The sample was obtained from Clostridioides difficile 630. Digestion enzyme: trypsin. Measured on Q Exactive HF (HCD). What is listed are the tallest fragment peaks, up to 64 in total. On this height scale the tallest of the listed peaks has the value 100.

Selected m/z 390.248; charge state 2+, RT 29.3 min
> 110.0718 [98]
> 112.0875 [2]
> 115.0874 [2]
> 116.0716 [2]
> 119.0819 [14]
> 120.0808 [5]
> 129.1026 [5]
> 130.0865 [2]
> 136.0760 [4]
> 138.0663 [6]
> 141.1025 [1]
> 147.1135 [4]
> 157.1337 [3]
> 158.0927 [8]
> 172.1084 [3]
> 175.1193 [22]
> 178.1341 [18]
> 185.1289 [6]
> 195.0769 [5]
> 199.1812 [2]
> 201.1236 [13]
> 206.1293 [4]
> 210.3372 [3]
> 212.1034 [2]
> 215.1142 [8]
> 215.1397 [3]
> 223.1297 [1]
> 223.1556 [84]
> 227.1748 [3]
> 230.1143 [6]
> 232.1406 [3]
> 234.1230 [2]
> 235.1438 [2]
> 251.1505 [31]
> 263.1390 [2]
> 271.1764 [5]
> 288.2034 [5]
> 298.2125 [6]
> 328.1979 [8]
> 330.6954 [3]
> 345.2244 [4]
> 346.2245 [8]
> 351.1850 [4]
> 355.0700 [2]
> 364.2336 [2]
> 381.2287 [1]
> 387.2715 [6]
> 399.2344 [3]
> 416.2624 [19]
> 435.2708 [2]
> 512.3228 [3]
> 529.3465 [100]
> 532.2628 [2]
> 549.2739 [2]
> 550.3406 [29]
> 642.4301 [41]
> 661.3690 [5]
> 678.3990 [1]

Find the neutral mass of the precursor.
In daltons, 778.481, from (m/z − 1.00728) × 2.

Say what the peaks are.
y_1+ +R 175.1193
y_2+ +G 232.1406
y_3+ +I 345.2244
y_4+ +A 416.2624
y_5+ +I 529.3465
y_6+ +I 642.4301
b_2+ +HI 251.1505
b_3+ +I 364.2336
b_4+ +A 435.2708
y_1-NH3+ 158.0927
y_2-NH3+ 215.1142
y_3-NH3+ 328.1979
y_4-NH3+ 399.2344
y_5-NH3+ 512.3228
b_3-H2O+ 346.2245
a_2+ 223.1556
internal IA-CO 157.1337
internal IA 185.1289
internal II-CO 199.1812
internal II 227.1748
internal IIA 298.2125
immonium H 110.0718
immonium R-NH3 112.0875

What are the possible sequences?
  HIIAIGR (confidence 99%)

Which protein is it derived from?
Membrane protein (CD630_19290, Q187N8), residues 171 to 177.

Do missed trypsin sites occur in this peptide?
None were missed.

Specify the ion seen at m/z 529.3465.
m/z 529.3465 is identified as y_5+, representing the last 5 residues (IAIGR), charge 1+.